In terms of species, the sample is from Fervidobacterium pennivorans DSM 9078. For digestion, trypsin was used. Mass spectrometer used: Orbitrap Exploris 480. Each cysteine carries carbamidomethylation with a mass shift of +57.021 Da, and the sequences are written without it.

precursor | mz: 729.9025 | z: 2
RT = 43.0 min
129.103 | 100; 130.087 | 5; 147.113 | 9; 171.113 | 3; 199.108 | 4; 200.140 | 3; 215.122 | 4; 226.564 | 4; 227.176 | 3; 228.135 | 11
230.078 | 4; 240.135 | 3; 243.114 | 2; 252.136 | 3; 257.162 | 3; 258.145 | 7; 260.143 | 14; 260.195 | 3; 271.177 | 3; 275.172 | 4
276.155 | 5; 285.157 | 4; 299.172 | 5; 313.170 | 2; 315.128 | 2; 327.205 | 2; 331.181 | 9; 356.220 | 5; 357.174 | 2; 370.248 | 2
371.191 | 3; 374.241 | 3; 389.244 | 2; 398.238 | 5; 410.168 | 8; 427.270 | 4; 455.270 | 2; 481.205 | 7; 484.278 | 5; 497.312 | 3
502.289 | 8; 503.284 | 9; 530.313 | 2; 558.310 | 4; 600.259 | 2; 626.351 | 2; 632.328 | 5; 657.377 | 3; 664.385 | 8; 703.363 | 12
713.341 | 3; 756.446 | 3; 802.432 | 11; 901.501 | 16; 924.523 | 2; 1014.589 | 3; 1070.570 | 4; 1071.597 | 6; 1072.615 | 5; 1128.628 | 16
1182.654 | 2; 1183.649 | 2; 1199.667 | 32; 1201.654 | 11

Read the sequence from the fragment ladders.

In neutral form, the 2+ precursor at m/z 729.9025 has a mass of 1457.790 Da.

y ladder from the C-terminus, baseline water + proton = 19.018:
y1 147.113: +128.095 = K
y2 276.155: +129.042 = E
y3 389.244: +113.089 = L/I
y4 503.284: +114.040 = N
y5 632.328: +129.044 = E
y6 703.363: +71.035 = A
y7 802.432: +99.069 = V
y8 901.501: +99.069 = V
y9 1014.589: +113.088 = L/I
y? 1128.628: +114.039 = tentatively N, or G + G
y? 1199.667: +71.039 = A
The last y ion falls 259.13 short of MH+, which corresponds to a gap that fits K + M (order open)

b ladder, starting at 1.007 for a proton, read from the N-terminus:
b2 260.143: +259.136 = a gap that fits K + M (order open)
b3 331.181: +71.038 = A
b? 558.310: +227.129 = a gap that fits A + R, or L/I + N, or Q + V (order open)
b? 657.377: +99.067 = V
b? 756.446: +99.069 = V
b? 1070.570: +314.124 = a gap that fits Q + W (order open)
b? 1183.649: +113.079 = L/I
Remaining mass between the last b ion and MH+ - H2O: 257.14 = a gap that fits E + K, or R + T (order open)

Result: [259.136 Da]A[114.039 Da]LVVAENLEK, incomplete where a mass is shown. Any L could be I.

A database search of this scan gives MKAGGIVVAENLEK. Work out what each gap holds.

259.136 Da is MK, whose residues add up to 259.135.
114.039 Da is GG, whose residues add up to 114.043.
Calculated mass 1457.791 Da; observed 1457.790 Da.

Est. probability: 99%
Annotated peaks: y1 (147.113) | y2 (276.155) | y3 (389.244) | y4 (503.284) | y5 (632.328) | y6 (703.363) | y7 (802.432) | y8 (901.501) | y9 (1014.589) | y11 (1128.628) | y12 (1199.667) | y13++ (664.385) | b2 (260.143) | b3 (331.181) | b6 (558.310) | b7 (657.377) | b8 (756.446) | b11 (1070.570) | b12 (1183.649) | y1-H2O (129.103) | y1-NH3 (130.087) | y2-H2O (258.145) | b2-NH3 (243.114) | b3-H2O (313.170) | a6 (530.313) | int GI (171.113) | int KA (200.140) | int NL (228.135) | int KAG (257.162) | int AGGI (299.172) | int AEN (315.128) | int GGIV (327.205)